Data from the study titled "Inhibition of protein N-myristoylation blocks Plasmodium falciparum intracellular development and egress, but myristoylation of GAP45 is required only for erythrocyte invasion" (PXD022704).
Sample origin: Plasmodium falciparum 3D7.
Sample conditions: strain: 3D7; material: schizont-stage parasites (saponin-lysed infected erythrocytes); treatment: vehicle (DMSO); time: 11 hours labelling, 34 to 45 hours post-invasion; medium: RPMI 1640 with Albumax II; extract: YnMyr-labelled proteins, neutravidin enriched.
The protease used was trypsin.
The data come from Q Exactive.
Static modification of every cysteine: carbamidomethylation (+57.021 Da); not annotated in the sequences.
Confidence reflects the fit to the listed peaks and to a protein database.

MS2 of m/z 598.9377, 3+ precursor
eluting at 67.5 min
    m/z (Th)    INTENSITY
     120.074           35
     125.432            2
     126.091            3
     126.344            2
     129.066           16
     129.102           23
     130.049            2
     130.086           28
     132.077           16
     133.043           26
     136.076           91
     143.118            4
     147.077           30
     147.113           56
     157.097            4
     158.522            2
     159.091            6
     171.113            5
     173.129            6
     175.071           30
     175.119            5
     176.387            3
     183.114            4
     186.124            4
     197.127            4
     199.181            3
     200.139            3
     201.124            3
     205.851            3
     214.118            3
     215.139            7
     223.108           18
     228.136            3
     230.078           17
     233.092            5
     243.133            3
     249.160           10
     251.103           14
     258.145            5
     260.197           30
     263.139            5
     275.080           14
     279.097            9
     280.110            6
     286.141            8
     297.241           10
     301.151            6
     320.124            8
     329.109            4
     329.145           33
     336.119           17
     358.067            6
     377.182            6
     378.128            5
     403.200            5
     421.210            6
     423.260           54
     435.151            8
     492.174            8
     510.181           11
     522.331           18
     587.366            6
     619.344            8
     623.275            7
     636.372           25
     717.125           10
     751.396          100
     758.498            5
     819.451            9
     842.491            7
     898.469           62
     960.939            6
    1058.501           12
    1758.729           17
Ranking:
- SSYDGLNCFDNVYIK [0.99]
Formula: C79H115N19O27S
Monoisotopic mass: 1793.7931 Da
Intensity explained: 76%
Bonds covered: 11 of 14
Source protein: Merozoite surface protein P92 (PF92, Q8ID66)
Protein's organism: Plasmodium falciparum
Neutral mass: 1793.791 Da
Fragment matches:
751.396  y6
136.076  immonium Y
898.469  y7
147.113  y1
423.260  y3
329.145  internal-DNV
147.077  a2
260.197  y2
175.071  b2
130.086  y1-17
133.043  immonium C(cam)
636.372  y5
129.102  y1-18
223.108  internal-SY-28
522.331  y4
230.078  internal-DN
336.119  internal-YDG
251.103  internal-SY
275.080  internal-NC
1058.501  y8
510.181  b5
279.097  internal-YD
286.141  internal-DGL
435.151  b4-18
619.344  y5-17
320.124  b3-18
492.174  b5-18
623.275  b6
377.182  internal-NVY
263.139  internal-VY
171.113  internal-GL
233.092  internal-SY-18
143.118  internal-GL-28
186.124  internal-NV-28
214.118  internal-NV
228.136  internal-LN
200.139  internal-LN-28